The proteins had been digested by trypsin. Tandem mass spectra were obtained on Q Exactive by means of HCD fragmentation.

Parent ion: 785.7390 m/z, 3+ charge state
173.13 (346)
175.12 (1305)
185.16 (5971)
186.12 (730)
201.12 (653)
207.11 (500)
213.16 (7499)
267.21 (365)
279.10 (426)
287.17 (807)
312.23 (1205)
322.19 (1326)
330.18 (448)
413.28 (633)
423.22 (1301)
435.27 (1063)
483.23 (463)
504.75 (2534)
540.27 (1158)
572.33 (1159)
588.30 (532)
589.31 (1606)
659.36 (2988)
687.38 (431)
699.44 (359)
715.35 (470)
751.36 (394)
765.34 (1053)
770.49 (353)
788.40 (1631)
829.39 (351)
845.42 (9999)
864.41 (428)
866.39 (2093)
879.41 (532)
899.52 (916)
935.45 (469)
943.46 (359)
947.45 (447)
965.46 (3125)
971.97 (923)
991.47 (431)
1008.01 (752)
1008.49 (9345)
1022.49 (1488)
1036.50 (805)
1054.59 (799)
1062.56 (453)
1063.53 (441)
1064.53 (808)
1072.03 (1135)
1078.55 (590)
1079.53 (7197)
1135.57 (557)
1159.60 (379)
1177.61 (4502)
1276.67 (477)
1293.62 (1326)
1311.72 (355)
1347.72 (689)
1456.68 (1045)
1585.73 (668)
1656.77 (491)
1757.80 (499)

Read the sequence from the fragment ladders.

For the precursor at m/z 785.7390 in charge state 3+, the neutral mass is 2354.195 Da.

y series, read from the C-terminus, beginning at water plus a proton (19.018):
y1 175.12: +156.10 = R
y2 322.19: +147.07 = F
y3 435.27: +113.08 = L/I
y4 572.33: +137.06 = H
y5 659.36: +87.03 = S
y6 788.40: +129.04 = E
y7 845.42: +57.02 = G
y8 1008.49: +163.07 = Y
y9 1079.53: +71.04 = A
y11 1293.62: +214.09 = a mass that would fit D + V
y12 1456.68: +163.06 = Y
y13 1585.73: +129.05 = E
y14 1656.77: +71.04 = A
y15 1757.80: +101.03 = T
Delta (MH+ - last y): 597.40 = residues left unassigned

b ions, from the N-terminus, starting at a proton (1.007):
b2 213.16: +212.15 = a mass that would fit L/I + V
b3 312.23: +99.07 = V
b4 413.28: +101.05 = T
b 699.44: +286.16 = residues left unassigned
b 899.52: +200.08 = a mass that would fit A + E
b 1177.61: +278.09 = a mass that would fit D + Y, or F + M, or M + M(+15.99)
b 1276.67: +99.06 = V
b 1347.72: +71.05 = A

From b 413.28, y 1757.80 and the neutral mass: 185.13 = a mass that would fit G + K
From b 1177.61, y 1293.62 and the neutral mass: 115.02 = D

These singly charged ions give only part of the sequence: (212.15 Da)VT(185.13 Da)TAEYDVAYGESHLFR. Mass does not tell L from I, so L stands for either.

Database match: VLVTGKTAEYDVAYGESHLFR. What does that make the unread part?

- VL: calculated 212.152, observed 212.15
- GK: calculated 185.116, observed 185.13
Its calculated mass is 2354.191 Da, and the precursor gives 2354.195.

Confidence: 99%
Fragment annotation: int VT-CO at 173.13, y1 at 175.12, a2 at 185.16, int GK at 186.12, int VT at 201.12, b2 at 213.16, int YD at 279.10, int TGK at 287.17, b3 at 312.23, y2 at 322.19, y5(2+) at 330.18, b4 at 413.28, y7(2+) at 423.22, y3 at 435.27, y8(2+) at 504.75, y9(2+) at 540.27, y4 at 572.33, b11(2+) at 589.31, y5 at 659.36, b7 at 699.44, y6 at 788.40, y7 at 845.42, y15(2+) at 879.41, b9 at 899.52, y16(2+) at 943.46, y17(2+) at 971.97, y8-NH3 at 991.47, y8 at 1008.49, y18(2+) at 1022.49, y19(2+) at 1072.03, y9 at 1079.53, b11-H2O at 1159.60, b11 at 1177.61, b12 at 1276.67, y11 at 1293.62, b13 at 1347.72, y12 at 1456.68, y13 at 1585.73, y14 at 1656.77, y15 at 1757.80